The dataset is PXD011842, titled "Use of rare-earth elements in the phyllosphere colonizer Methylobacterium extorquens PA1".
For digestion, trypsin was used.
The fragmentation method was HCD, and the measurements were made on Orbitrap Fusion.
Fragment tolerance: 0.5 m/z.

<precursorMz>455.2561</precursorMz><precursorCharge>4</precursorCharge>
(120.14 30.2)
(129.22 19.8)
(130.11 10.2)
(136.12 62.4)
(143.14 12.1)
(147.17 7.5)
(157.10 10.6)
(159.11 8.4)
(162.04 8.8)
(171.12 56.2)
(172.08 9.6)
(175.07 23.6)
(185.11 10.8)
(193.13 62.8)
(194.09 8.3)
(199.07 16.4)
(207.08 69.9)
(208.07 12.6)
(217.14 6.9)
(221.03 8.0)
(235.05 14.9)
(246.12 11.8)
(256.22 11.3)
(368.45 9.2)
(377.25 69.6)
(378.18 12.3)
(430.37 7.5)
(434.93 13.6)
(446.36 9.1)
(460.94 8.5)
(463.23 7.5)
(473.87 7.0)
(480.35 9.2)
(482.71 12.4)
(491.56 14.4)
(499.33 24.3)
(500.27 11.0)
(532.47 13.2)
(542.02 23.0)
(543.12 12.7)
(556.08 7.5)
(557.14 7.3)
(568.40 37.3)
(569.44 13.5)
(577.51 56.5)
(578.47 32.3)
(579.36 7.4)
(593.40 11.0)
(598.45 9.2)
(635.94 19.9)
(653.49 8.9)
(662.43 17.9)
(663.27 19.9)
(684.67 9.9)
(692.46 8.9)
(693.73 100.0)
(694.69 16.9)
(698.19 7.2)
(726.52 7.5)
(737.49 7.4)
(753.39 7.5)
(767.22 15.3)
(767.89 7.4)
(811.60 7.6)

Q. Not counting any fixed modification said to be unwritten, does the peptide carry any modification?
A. No.

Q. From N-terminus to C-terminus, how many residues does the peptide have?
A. 17 residues.

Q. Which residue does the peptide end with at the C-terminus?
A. Lysine (K)

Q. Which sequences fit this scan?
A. VVSFDDTEAKKVPGVVK (99%)

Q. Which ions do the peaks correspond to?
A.
120.14,immonium F
147.17,y1
171.12,a2
199.07,b2
246.12,y2
463.23,y9++
473.87,b9-H2O++
482.71,b9++
499.33,y5
500.27,y5 13C
598.45,y6
635.94,y12++
663.27,b6
693.73,y13++
726.52,y7
737.49,b14++
767.22,y14++

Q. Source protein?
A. Xanthine dehydrogenase family protein molybdopterin-binding subunit (KEC54_26000, A0AAX3WDQ1), residues 267 to 283 (not unique: other genes encoding it, 1).

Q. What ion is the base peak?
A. You are looking at y13++ at m/z 693.73, which corresponds to the last 13 residues (DDTEAKKVPGVVK), charge 2+.

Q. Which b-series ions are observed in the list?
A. b2, b6, b9 and b14.